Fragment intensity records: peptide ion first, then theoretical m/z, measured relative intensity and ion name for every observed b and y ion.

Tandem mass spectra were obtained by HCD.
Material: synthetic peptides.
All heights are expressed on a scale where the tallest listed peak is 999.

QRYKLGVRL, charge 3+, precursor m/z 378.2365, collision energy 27
279.192 40 y5++
285.167 60 b2
288.203 20 y2
288.666 20 b4++
343.240 10 y6++
345.208 140 b5++
373.719 10 b6++
387.271 70 y3
424.771 10 y7++
444.293 999 y4
448.230 60 b3
502.822 40 y8++
557.377 290 y5
576.325 240 b4

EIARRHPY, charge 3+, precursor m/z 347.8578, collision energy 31
182.081 80 y1
243.134 10 b2
279.134 999 y2
313.690 170 b5++
364.701 90 y5++
382.220 200 b6++
400.220 629 y6++
416.193 20 y3
430.746 140 b7++
456.762 240 y7++
626.373 110 b5
728.395 50 y5

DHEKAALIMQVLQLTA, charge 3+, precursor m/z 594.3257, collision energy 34
191.103 869 y2
253.093 150 b2
304.187 60 y3
382.136 80 b3
383.198 100 b7++
432.245 10 y4
439.740 110 b8++
505.260 120 b9++
510.231 30 b4
569.290 969 b10++
581.268 50 b5
618.824 999 b11++
652.305 90 b6
675.366 200 b12++
739.395 180 b13++
765.389 190 b7
795.937 30 b14++
878.473 170 b8
1009.514 80 b9
1137.572 60 b10
1236.641 40 b11
1349.725 20 b12

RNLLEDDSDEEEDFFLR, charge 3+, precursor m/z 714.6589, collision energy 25
175.119 360 y1
249.163 20 b4++
271.151 40 b2
288.203 380 y2
291.674 20 y4++
313.685 30 b5++
349.187 10 y5++
371.198 20 b6++
384.235 240 b3
413.708 20 y6++
428.712 60 b7++
435.271 589 y3
472.228 110 b8++
478.230 30 y7++
497.319 699 b4
529.741 130 b9++
542.751 30 y8++
582.340 460 y4
594.262 190 b10++
600.264 20 y9++
626.362 649 b5
643.780 30 y10++
658.784 150 b11++
697.367 839 y5
723.305 50 b12++
741.389 260 b6
780.818 170 b13++
826.409 999 y6
854.353 40 b14++
856.416 460 b7
927.887 20 b15++
943.448 330 b8
955.452 709 y7
1058.475 559 b9
1084.495 240 y8
1187.517 340 b10
1199.521 140 y9
1286.554 50 y10
1316.560 120 b11
1445.603 10 b12
1560.630 40 b13

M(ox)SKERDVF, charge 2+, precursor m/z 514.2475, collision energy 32
166.086 529 y1
235.075 110 b2
265.155 100 y2
324.660 30 b5++
382.174 979 b6++
397.214 230 y6++
431.708 569 b7++
440.730 390 y7++
536.283 230 y4
648.313 40 b5
665.325 999 y5
763.340 180 b6
793.420 639 y6
862.409 130 b7
880.452 509 y7

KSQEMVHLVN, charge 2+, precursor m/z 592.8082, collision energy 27
133.061 110 y1
216.134 30 b2
232.129 170 y2
344.193 20 b3
345.213 40 y3
420.705 889 b7++
473.235 20 b4
477.247 999 b8++
482.272 120 y4
526.781 789 b9++
581.341 30 y5
604.276 30 b5
703.344 130 b6
840.403 220 b7
841.424 80 y7
953.487 170 b8
969.482 30 y8
1052.556 20 b9
1056.514 110 y9

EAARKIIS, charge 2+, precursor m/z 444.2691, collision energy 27
201.087 90 b2
219.134 999 y2
332.218 40 y3
335.206 250 b6++
344.229 100 y6++
379.748 360 y7++
428.225 50 b4
460.313 50 y4
556.320 320 b5
616.414 50 y5
669.404 799 b6
687.451 330 y6
758.488 90 y7

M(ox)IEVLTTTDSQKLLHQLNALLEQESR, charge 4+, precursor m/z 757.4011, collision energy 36
175.119 120 y1
261.127 699 b2
262.151 340 y2
381.193 30 y6++
390.169 639 b3
391.194 110 y3
489.238 220 b4
519.252 360 y4
602.322 100 b5
648.295 699 y5
650.846 40 y11++
719.376 190 y12++
761.379 999 y6
775.412 40 y20+++
795.426 40 b14++
832.460 50 y14++
874.463 460 y7
896.507 170 y15++
945.500 400 y8
960.537 60 y16++
1004.053 210 y17++
1041.549 50 b18++
1059.543 759 y9
1061.566 150 y18++
1112.090 240 y19++
1133.609 40 b20++
1162.614 350 y20++
1172.627 519 y10
1213.138 360 y21++
1269.680 350 y22++
1300.686 350 y11
1437.745 250 y12
1550.828 150 y13
1663.913 50 y14

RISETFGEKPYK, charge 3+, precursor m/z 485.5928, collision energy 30
147.113 220 y1
268.166 20 y4++
270.192 60 b2
294.161 20 b5++
310.176 90 y2
332.687 10 y5++
357.224 100 b3
361.198 160 y6++
407.229 509 y3
434.732 190 y7++
485.256 150 y8++
486.267 999 b4
524.775 10 b9++
535.324 160 y4
573.301 70 b10++
587.315 849 b5
593.293 20 y10++
654.833 90 b11++
664.366 130 y5
721.388 649 y6
734.383 100 b6
791.405 90 b7
868.456 190 y7
920.447 150 b8
969.504 20 y8
1048.542 50 b9